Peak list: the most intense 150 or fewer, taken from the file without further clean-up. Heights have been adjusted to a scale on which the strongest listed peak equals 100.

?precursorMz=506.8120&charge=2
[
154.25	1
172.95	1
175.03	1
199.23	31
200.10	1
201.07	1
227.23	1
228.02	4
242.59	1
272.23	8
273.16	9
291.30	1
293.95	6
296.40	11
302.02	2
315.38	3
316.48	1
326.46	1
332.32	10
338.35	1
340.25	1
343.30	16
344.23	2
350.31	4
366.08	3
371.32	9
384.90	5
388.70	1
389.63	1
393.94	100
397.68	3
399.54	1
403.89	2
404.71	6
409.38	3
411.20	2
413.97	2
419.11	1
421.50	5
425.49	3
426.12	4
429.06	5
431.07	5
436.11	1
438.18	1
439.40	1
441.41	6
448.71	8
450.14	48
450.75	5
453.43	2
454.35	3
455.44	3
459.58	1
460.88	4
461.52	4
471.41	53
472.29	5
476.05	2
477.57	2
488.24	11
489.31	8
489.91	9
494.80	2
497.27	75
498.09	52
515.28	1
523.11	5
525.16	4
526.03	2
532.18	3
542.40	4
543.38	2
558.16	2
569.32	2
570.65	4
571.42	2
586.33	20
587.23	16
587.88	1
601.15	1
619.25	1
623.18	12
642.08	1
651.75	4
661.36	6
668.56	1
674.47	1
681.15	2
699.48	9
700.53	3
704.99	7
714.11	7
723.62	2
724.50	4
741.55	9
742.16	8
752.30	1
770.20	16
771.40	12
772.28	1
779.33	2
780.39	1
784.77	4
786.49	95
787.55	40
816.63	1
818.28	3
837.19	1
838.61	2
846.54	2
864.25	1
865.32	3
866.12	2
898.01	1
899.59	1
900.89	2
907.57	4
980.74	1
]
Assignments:
y2 +PR	272.23
y3 +A	343.30
y4 +K	471.41
y5 +D	586.33
y6 +L	699.48
y6^2+	350.31
y7 +S	786.49
y7^2+	393.94
y8^2+ +I	450.14
b5	542.40
b7 +KA	741.55
b7^2+	371.32
y4-NH3	454.35
y5-NH3	569.32
b3-H2O	296.40
b4-H2O	409.38
b7-NH3	724.50
a2	199.23
y4 iso1	472.29
b5 iso1	543.38
y6 iso1	700.53
y7 iso1	787.55
Candidate: IISLDKAPR - confident
PTMs: none | Calculated monoisotopic mass: 1011.6077 Da | Precursor mass error: +1.7 ppm | Intensity explained: 52% | Species: Serendipita vermifera | Measured neutral mass: 1011.609 Da

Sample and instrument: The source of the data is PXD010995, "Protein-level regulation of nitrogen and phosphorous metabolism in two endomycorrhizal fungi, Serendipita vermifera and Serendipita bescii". The specimen is from Serendipita vermifera MAFF 305830. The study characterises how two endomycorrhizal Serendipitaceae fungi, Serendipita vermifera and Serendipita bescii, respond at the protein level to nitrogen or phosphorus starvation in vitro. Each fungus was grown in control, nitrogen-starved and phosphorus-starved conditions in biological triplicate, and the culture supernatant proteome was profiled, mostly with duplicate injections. Conditions of this sample: method: 2D LC-MS/MS, LTQ Orbitrap. The protease here was trypsin. The fragment scans are low resolution (about ±0.5 m/z).